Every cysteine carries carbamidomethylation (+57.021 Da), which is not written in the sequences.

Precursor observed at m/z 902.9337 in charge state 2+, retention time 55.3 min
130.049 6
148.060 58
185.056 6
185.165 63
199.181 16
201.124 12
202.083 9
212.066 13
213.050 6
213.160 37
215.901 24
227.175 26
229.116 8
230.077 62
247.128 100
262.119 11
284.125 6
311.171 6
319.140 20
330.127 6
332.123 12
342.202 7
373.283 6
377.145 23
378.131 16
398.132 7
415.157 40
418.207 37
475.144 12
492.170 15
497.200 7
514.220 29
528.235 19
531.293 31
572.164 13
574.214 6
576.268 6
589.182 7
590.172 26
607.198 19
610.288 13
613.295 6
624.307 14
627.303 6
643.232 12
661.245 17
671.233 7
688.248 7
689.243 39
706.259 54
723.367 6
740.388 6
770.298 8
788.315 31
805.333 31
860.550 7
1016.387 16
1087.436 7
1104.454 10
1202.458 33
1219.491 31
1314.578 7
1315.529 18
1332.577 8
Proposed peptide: DNFDDVVNNADIILVE, probability 0.99
Modified residues: none
Formula: C78H121N19O30
Bonds covered: 11 of 15
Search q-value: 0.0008
Precursor neutral mass: 1803.853 Da
Order not shown by the fragments: D1-N2, N8-A10
Interpreted peaks: y1-H2O+ (130.05), y1+ (148.06), int LV-CO (185.17), int II-CO (199.18), a2+ (202.08), b2-H2O+ (212.07), b2-NH3+ (213.05), int LV (213.16), int II (227.18), y2-H2O+ (229.12), b2+ (230.08), y2+ (247.13), int NF (262.12), int DDV (330.13), y3-H2O+ (342.20), b3+ (377.15), int FDD (378.13), int NNAD (415.16), b4-NH3+ (475.14), b4+ (492.17), b5-H2O+ (589.18), b5-NH3+ (590.17), b5+ (607.20), b6-H2O+ (688.25), b6-NH3+ (689.24), b6+ (706.26), b7-NH3+ (788.32), b7+ (805.33), b9-NH3+ (1016.39), b10-NH3+ (1087.44), b10+ (1104.45), b11-NH3+ (1202.46), b11+ (1219.49), b12-H2O+ (1314.58), b12-NH3+ (1315.53), b12+ (1332.58)

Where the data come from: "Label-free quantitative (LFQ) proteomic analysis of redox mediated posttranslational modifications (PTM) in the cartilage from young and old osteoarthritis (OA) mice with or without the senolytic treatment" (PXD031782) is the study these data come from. The sample is from Mus musculus. Protein digestion was performed with trypsin. Instrument: Q Exactive HF.